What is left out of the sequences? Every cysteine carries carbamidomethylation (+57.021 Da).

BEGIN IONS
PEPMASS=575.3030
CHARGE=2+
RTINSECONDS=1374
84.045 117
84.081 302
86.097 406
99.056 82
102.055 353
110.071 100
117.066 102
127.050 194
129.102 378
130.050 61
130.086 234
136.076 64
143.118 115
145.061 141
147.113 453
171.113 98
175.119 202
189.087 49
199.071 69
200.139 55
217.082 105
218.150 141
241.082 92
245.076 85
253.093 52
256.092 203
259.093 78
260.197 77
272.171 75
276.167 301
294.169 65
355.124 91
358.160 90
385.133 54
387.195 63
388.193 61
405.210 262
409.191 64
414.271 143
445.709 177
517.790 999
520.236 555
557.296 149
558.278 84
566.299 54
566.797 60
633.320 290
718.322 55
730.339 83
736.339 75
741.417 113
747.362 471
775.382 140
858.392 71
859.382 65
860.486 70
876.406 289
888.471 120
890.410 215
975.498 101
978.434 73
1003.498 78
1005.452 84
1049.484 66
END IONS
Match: DHRPETPGIK, confident
Calculated monoisotopic mass: 1148.5938 Da; Precursor error: -2.1 ppm; Bonds covered: 6 of 9; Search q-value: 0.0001; Organism: Mus musculus; Observed mass: 1148.591 Da; Order not fixed by the main ion series: P4-T6, P7-G8
Annotation: 84.05 imm E-18, 84.08 imm K-17, 86.10 imm L/I, 102.06 imm E, 110.07 imm H, 129.10 y_1-18, 130.09 y_1-17, 147.11 y_1, 253.09 b_2, 260.20 y_2, 409.19 b_3, 414.27 y_4, 445.71 b_8^2, 517.79 y_9^2, 566.30 precursor-18^2, 566.80 precursor-18^2 M+1, 718.32 b_6-18, 736.34 b_6, 741.42 y_7, 890.41 b_8, 975.50 a_9, 1003.50 b_9
Probably mixed in: GSEENLDETR, charge 2, m/z 575.25; its peaks: 145.06 b_2, 175.12 y_1, 276.17 y_2, 405.21 y_3, 520.24 y_4, 633.32 y_5, 747.36 y_6, 876.41 y_7, 1005.45 y_8

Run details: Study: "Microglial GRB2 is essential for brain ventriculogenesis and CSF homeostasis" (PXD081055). The specimen is from Mus musculus. The study asks how loss of the adaptor protein GRB2 in microglia affects brain development and cerebrospinal fluid homeostasis. Whole brains from control (Grb2 fl/fl) mice and hydrocephalic mice with microglia-specific Grb2 deletion (Cx3cr1-Cre Grb2 fl/fl) were compared by label-free proteomics. Recorded for this sample: material: whole brain; genotype: microglia-specific Grb2 knockout (Cx3cr1-Cre Grb2 fl/fl); health: hydrocephalus. Enzyme: trypsin. The instrument in this experiment was Q Exactive Plus; ions were fragmented by HCD.